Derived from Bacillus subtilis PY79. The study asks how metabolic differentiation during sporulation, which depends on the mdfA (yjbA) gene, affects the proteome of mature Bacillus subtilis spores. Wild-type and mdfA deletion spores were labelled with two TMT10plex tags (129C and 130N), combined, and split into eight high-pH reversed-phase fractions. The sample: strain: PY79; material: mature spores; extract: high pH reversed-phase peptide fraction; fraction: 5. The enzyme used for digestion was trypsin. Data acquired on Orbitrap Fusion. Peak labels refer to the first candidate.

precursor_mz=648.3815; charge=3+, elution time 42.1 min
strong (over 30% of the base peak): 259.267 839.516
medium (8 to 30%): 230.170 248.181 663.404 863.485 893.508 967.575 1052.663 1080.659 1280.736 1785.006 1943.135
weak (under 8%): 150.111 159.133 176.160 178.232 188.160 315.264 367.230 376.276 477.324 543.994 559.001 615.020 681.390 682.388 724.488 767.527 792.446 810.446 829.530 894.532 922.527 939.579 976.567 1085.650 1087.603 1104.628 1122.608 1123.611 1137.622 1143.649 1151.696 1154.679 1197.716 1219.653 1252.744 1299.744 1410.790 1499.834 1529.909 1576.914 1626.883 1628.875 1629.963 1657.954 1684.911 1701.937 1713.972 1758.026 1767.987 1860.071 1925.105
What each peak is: 839.516 b3; 1943.135 precursor; 230.170 intact tag; 967.575 b4; 1280.736 b7; 1052.663 a5; 863.485 y5; 1080.659 b5; 663.404 y3; 1151.696 b6; 477.324 y2; 376.276 y1; 792.446 y4; 939.579 a4; 1104.628 y7; 1576.914 y9; 367.230 b1; 1252.744 a7; 976.567 y6; 1219.653 y8; 724.488 b2; 1087.603 y7-NH3
Ranked matches:
1. [TMT6plex]-HK[TMT6plex]DQIAEWTK[TMT6plex] - 99%
Modified residues: a TMT 6/10/11-plex tag on the N-terminus, a TMT 6/10/11-plex tag on K2 and a TMT 6/10/11-plex tag on K10
Formula: C80[13C]12H146N19[15N]3O23
Mass error: -0.9 ppm
Matched intensity: 43%
Protein: Glycine betaine-binding protein OpuAC (opuAC, P46922)
Position in protein: 173-182
Species: Bacillus subtilis